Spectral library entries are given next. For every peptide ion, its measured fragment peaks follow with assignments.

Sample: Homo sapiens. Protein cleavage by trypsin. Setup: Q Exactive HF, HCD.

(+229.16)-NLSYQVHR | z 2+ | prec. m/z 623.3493
110.072  100.0 "H immonium"
112.087  8.0 "R-NH3 immonium"
116.071  9.4
136.076  19.6 "Y immonium"
155.093  11.8
158.092  16.0 "y1-NH3"
175.119  86.9 "y1"
186.153  8.3
188.160  11.8
230.170  66.0 "whole tag"
230.176  7.3
237.135  11.9 "int VH"
248.181  9.6
252.145  20.3
277.141  10.2
278.125  10.8
295.151  20.8 "y2-NH3"
312.178  10.8 "y2"
316.218  12.4 "a1"
344.213  38.9 "b1"
411.247  8.1 "y3"
429.302  13.5 "a2"
457.297  20.9 "b2"
526.319  11.7 "b3-H2O"
544.329  42.6 "b3"
679.398  13.1 "a4"
689.381  10.9 "b4-H2O"
707.392  35.5 "b4"
724.419  21.8
789.400  15.9 "y6"
807.456  18.8 "a5"
835.451  78.3 "b5"
902.484  12.7 "y7"
906.525  8.0 "a6"
934.520  22.1 "b6"
1016.529  8.5
1070.540  8.1
1087.564  24.7
1088.564  39.2
1090.574  20.9
ID confidence: 0.99

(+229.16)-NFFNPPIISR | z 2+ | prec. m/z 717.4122
110.072  28.6
120.081  32.4 "F immonium"
158.092  12.3 "y1-NH3"
175.119  41.6 "y1"
183.149  11.1 "int PI-CO"
186.153  9.6
188.166  10.2
208.087  12.0
211.144  13.9 "int PI"
230.170  83.2 "whole tag"
230.177  49.5
245.124  10.3 "y2-NH3"
248.181  18.4
262.151  11.9 "y2"
308.197  30.6 "int PPI"
344.213  23.5 "b1"
344.220  12.9
358.228  11.9
376.276  19.6
393.286  10.8
421.281  23.6 "int PPII"
463.291  21.5 "a2"
486.287  16.3
491.284  36.2 "b2"
526.323  9.7
599.372  11.9
622.392  15.3
638.353  31.4 "b3"
665.398  29.0 "y6-NH3"
682.425  54.0 "y6"
712.456  10.9
724.401  11.4 "a4"
752.396  100.0 "b4"
779.440  9.2 "y7-NH3"
796.468  11.6 "y7"
943.537  13.2 "y8"
1090.607  14.9 "y9"
1204.648  11.8
1275.684  42.9
1279.692  27.4
ID confidence: 0.99

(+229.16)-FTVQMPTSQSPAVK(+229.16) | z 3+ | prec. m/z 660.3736
110.072  33.1
120.081  21.5 "F immonium"
136.076  6.8
141.102  9.1 "int PA-CO"
169.097  14.1 "int PA"
171.113  11.6 "int AV"
173.150  5.6
181.097  8.6 "int PT-H2O"
185.092  5.2 "int SP"
199.071  7.7
199.108  13.5 "int PT"
208.788  7.3
216.098  8.5 "int SQ"
230.170  63.8 "whole tag"
230.177  15.1
238.119  10.6 "int SPA-H2O"
256.129  6.2 "int SPA"
322.220  7.4 "y4++"
376.276  68.2 "y1"
377.239  11.1 "b1"
430.293  5.9
475.344  38.5 "y2"
478.286  29.2 "b2"
504.334  14.2
546.382  22.1 "y3"
549.362  8.5 "a3"
559.344  6.3 "b3-H2O"
571.341  16.8
577.356  38.1 "b3"
594.383  12.1
619.362  12.7
643.434  51.6 "y4"
677.420  15.0 "a4"
705.414  100.0 "b4"
730.466  12.4 "y5"
797.512  5.3
808.455  16.8 "a5"
826.462  6.8
836.454  32.9 "b5"
1023.608  12.7
ID confidence: 0.99

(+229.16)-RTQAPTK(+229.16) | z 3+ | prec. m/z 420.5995
110.072  85.0
159.092  16.3
171.113  11.6
175.119  26.9
188.160  11.1
193.639  11.5 "b1++"
200.642  14.8
230.166  12.3
230.171  85.5 "whole tag"
244.163  11.5 "b2++"
248.181  81.5
287.692  18.0 "y3++"
294.195  37.7
308.193  19.9 "b3++"
329.714  65.6
344.213  13.9
344.249  14.7
367.229  11.6
369.245  18.4
376.276  78.0 "y1"
392.237  11.5 "b5++"
442.298  11.5
451.766  33.2
470.293  43.8 "b2-NH3"
477.324  93.7 "y2"
487.321  53.9 "b2"
551.333  29.5
551.833  37.0
570.357  21.1
574.377  100.0 "y3"
598.351  73.7 "b3-NH3"
615.378  18.4 "b3"
641.393  12.7
645.414  19.5 "y4"
658.420  29.6 "a4"
669.388  39.2 "b4-NH3"
686.415  10.2 "b4"
943.533  14.8
945.530  15.1
949.553  12.1
ID confidence: 0.99

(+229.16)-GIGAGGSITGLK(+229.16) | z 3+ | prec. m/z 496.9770
110.072  38.0
120.081  4.8
143.118  4.4
159.076  6.0 "int TG"
173.129  6.2
173.150  4.9
184.072  13.4
186.153  4.5
208.450  5.8
208.458  4.6
215.139  5.0 "int IT"
230.170  56.2 "whole tag"
230.177  16.2
264.671  10.6
287.191  14.3 "b1"
293.182  12.5
343.254  4.6
372.281  14.3 "a2"
376.276  100.0 "y1"
384.296  5.9
400.276  16.5 "b2"
457.297  38.1 "b3"
458.281  27.6
474.295  7.4
489.360  34.0 "y2"
500.339  14.3 "a4"
528.334  36.5 "b4"
546.381  74.9 "y3"
577.355  4.9
585.356  34.6 "b5"
587.380  4.8
605.350  10.5
614.383  9.2 "a6"
619.377  8.3
642.377  68.2 "b6"
647.429  56.8 "y4"
701.415  58.7 "a7"
711.399  52.3 "b7-H2O"
716.420  7.1
729.409  76.3 "b7"
ID confidence: 0.99

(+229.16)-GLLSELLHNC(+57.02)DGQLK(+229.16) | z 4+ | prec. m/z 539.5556
110.072  84.4 "H immonium"
120.081  33.4
136.076  13.3
175.119  20.9
197.129  10.1
208.062  7.7
230.170  40.4 "whole tag"
230.177  22.6
251.150  12.4 "int LH"
252.109  12.0 "int HN"
287.192  15.0 "b1"
343.253  11.9
361.211  12.6
372.281  17.5 "a2"
376.276  100.0 "y1"
384.297  25.6
400.276  39.0 "b2"
425.262  11.5
432.248  34.9
455.333  12.8
489.360  47.1 "y2"
513.360  27.2 "b3"
517.337  6.9
531.365  17.0
545.332  35.5
559.335  19.9
561.365  13.1
582.382  11.7 "b4-H2O"
586.321  7.3
600.392  20.0 "b4"
602.402  13.3
642.372  10.4
657.413  7.2 "y4-NH3"
658.416  18.4
660.383  20.9
660.432  14.6
701.440  8.6 "a5"
729.435  44.9 "b5"
842.518  35.6 "b6"
955.603  25.8 "b7"
ID confidence: 0.99